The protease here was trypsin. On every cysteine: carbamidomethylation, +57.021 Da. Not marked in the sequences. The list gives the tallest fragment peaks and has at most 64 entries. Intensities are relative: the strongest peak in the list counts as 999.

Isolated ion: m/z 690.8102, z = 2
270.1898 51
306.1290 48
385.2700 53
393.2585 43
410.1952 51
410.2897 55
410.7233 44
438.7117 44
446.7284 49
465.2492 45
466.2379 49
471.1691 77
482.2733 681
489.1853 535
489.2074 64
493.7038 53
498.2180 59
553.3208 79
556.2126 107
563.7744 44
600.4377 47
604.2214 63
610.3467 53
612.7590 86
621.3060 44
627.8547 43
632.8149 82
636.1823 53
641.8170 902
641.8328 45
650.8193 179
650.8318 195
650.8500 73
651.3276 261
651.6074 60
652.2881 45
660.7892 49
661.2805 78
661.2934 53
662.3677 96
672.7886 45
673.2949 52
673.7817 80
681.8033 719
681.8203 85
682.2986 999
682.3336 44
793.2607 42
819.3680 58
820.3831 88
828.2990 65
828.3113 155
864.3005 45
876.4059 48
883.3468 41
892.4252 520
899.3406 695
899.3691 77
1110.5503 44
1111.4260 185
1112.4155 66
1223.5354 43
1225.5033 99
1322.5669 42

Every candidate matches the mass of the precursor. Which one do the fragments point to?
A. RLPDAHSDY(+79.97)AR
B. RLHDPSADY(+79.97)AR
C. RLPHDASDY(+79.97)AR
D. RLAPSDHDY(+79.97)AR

Best fit: A
Series b and y, matched ions: 10 for A, 7 for B, 7 for C and 7 for D.

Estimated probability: 99%
Labelled peaks: b2 (270.1898), b4-NH3 (465.2492), b4 (482.2733), y3 (489.1853), y9++ (556.2126), y4 (604.2214), y10++ (612.7590), precursor-H3PO4++ (641.8170), precursor-H2O++ (681.8033), precursor-NH3++ (682.2986), y6 (828.2990), b8 (892.4252), y7 (899.3406), y9 (1111.4260)